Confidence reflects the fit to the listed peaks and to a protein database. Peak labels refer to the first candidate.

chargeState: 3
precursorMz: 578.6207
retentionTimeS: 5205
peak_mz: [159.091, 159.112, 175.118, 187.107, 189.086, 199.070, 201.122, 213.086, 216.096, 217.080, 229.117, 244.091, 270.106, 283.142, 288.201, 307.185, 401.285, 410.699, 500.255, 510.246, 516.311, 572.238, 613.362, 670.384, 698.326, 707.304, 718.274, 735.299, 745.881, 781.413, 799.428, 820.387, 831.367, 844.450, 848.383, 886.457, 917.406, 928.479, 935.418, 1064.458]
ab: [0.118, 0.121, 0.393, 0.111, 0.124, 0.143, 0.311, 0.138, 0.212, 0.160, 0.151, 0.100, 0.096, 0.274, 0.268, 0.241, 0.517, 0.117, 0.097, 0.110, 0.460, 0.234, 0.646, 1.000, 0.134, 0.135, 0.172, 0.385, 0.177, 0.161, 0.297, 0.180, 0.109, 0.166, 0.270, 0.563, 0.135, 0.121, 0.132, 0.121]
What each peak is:
ion	m/z
y1 +R	175.118
y2 +L	288.201
y3 +I	401.285
y4 +N[+0.9840]	516.311
y5 +P	613.362
y5++	307.185
y6 +G	670.384
y7 +E	799.428
y13++	745.881
b2 +NE	244.091
b5 +GRD	572.238
b6 +Y	735.299
b8 +VT	935.418
b9 +E	1064.458
y7-H2O	781.413
b6-NH3	718.274
b8-H2O	917.406
a2	216.096
a6	707.304
internal VT	201.122
internal PN[+0.9840]	213.086
internal N[+0.9840]I	229.117
internal GPN[+0.9840]	270.106
Best candidate: NEGRDYVTEGPN[+0.9840]ILR
Confidence: 99%
Modified residues: deamidation on N12 | Elemental formula: C73H116N22O27 | Calculated mass: 1732.8380 Da | Precursor mass error: +1.3 ppm | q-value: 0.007

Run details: The protein sample was treated with trypsin for digestion. Fragment spectra were generated by HCD and measured on Q Exactive.